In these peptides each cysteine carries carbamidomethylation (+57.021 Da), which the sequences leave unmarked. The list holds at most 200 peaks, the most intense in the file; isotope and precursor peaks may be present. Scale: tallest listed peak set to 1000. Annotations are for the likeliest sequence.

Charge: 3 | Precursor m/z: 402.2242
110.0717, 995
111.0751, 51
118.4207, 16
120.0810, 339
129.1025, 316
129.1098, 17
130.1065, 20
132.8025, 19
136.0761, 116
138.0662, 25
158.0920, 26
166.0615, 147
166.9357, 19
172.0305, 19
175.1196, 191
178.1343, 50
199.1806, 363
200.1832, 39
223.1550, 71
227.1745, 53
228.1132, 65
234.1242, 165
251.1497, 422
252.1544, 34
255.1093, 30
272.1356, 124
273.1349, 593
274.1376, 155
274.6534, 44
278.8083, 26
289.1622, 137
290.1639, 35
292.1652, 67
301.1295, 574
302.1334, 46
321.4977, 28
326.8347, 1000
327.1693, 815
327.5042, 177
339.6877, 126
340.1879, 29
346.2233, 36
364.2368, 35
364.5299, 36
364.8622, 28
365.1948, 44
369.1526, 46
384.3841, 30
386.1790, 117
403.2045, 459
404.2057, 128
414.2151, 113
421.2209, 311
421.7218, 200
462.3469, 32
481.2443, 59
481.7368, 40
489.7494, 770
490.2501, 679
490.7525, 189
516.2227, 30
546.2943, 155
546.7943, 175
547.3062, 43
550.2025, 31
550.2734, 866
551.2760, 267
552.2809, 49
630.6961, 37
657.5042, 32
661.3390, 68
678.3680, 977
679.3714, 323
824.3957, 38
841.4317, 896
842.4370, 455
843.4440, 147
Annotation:
| m/z | ion |
|---|---|
| 110.0717 | Imm-H |
| 111.0751 | Imm-H M+1 |
| 120.0810 | Imm-F |
| 136.0761 | Imm-Y |
| 158.0920 | y1-NH3 |
| 175.1196 | y1 |
| 199.1806 | a2 |
| 200.1832 | a2 M+1 |
| 223.1550 | internal-LH-CO |
| 227.1745 | b2 |
| 251.1497 | internal-LH |
| 252.1544 | internal-LH M+1 |
| 272.1356 | y2-NH3 |
| 273.1349 | internal-HY-CO |
| 274.1376 | internal-HY-CO M+1 |
| 289.1622 | y2 |
| 290.1639 | y2 M+1 |
| 292.1652 | internal-YK |
| 301.1295 | internal-HY |
| 302.1334 | internal-HY M+1 |
| 326.8347 | y7³⁺ |
| 327.1693 | y7³⁺ M+1 |
| 327.5042 | y7³⁺ M+2 |
| 339.6877 | y5²⁺ |
| 340.1879 | y5²⁺ M+1 |
| 346.2233 | b3-H2O |
| 364.2368 | b3 |
| 364.5299 | y8³⁺ |
| 364.8622 | y8³⁺ M+1 |
| 386.1790 | y3-NH3 |
| 414.2151 | internal-LHY |
| 421.2209 | y6²⁺ |
| 421.7218 | y6²⁺ M+1 |
| 489.7494 | y7²⁺ |
| 490.2501 | y7²⁺ M+1 |
| 490.7525 | y7²⁺ M+2 |
| 546.2943 | y8²⁺ |
| 546.7943 | y8²⁺ M+1 |
| 550.2734 | y4 |
| 551.2760 | y4 M+1 |
| 552.2809 | y4 M+2 |
| 661.3390 | y5-NH3 |
| 678.3680 | y5 |
| 679.3714 | y5 M+1 |
| 841.4317 | y6 |
| 842.4370 | y6 M+1 |
| 843.4440 | y6 M+2 |
Suggested sequence: LLHYKFNNR (confidence 99%)
Elemental formula: C56H85N17O13
Intensity explained: 87%
Protein: Telomeric repeat-binding factor 1 (TERF1, P54274)
Location: 407-415
Measured neutral mass: 1203.651 Da
Stretches of unproven order: F6-N7

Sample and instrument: The origin of the sample is Homo sapiens. Peptides were fragmented with HCD.